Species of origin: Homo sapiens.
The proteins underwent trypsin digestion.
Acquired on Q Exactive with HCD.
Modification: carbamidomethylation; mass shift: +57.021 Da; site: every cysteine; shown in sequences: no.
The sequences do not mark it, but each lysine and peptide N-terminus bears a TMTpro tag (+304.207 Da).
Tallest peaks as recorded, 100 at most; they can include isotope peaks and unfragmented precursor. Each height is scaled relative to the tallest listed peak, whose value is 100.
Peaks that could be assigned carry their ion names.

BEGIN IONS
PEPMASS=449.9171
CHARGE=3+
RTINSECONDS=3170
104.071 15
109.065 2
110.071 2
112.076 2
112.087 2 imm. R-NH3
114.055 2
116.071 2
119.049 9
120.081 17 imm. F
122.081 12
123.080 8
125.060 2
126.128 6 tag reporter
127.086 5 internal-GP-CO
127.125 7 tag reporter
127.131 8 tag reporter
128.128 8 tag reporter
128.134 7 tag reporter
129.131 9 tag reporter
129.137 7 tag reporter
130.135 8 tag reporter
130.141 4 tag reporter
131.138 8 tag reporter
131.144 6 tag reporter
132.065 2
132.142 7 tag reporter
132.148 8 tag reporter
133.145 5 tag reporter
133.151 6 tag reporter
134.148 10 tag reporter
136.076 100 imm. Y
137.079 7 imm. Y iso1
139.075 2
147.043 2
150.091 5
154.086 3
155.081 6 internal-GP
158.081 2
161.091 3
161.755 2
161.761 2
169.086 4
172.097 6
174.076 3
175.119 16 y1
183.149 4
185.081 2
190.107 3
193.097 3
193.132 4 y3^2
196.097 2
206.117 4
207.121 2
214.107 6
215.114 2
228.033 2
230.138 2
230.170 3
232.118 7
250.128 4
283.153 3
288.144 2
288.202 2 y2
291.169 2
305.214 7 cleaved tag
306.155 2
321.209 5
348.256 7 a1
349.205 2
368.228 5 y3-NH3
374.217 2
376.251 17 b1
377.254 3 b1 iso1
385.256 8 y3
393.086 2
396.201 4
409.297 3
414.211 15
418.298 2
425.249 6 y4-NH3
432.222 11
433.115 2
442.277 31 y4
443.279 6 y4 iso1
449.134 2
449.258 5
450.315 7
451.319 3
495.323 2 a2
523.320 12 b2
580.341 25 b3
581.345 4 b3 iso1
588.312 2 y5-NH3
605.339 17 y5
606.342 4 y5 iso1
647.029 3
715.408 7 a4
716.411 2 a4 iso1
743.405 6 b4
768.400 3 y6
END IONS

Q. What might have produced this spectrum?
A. AFGYYGPLR 0.99

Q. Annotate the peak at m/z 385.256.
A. The annotation at m/z 385.256 is y3, which stands for the last 3 residues (PLR), charge 1+.

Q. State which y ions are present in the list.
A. y1, y2, y3, y4, y5 and y6.